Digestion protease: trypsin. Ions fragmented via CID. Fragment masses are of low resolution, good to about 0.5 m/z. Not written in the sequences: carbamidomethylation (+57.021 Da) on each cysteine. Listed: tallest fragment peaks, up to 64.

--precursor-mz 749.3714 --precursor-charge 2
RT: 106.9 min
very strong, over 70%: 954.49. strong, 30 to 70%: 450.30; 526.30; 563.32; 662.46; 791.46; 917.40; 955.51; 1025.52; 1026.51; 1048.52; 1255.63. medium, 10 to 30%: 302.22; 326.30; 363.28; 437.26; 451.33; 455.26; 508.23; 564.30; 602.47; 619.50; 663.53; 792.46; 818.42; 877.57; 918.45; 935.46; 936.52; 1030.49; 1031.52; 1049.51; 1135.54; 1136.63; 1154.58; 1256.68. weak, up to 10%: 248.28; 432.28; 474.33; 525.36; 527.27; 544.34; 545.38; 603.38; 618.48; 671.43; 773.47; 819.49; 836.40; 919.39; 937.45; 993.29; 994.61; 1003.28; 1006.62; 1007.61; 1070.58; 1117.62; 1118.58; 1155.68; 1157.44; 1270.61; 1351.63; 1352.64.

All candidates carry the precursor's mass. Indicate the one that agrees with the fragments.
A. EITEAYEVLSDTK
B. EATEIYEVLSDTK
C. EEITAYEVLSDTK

(A)
Matched b and y fragment ions: 16 for A, 14 for B and 14 for C.

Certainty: 0.99
Marked peaks:
ion	m/z
y2	248.28
y3	363.28
y4	450.30
y5	563.32
y6	662.46
y7	791.46
y8	954.49
y9	1025.52
y10	1154.58
y11	1255.63
b5	544.34
b7	836.40
b8	935.46
b9	1048.52
b10	1135.54
b12	1351.63
y4-H2O	432.28
y5-H2O	545.38
y7-H2O	773.47
y11-H2O++	619.50
b3-H2O	326.30
b4-H2O	455.26
b5-H2O	526.30
b7-H2O	818.42
b8-H2O	917.40
b9-H2O	1030.49
b10-H2O	1117.62
y4 isotope	451.33
b5-H2O isotope	527.27
y5 isotope	564.30
y6 isotope	663.53
y7 isotope	792.46
b7-H2O isotope	819.49
b8-H2O isotope	918.45
y8 isotope	955.51
y9 isotope	1026.51
b9-H2O isotope	1031.52
b9 isotope	1049.51
b10 isotope	1136.63
y10 isotope	1155.68
y11 isotope	1256.68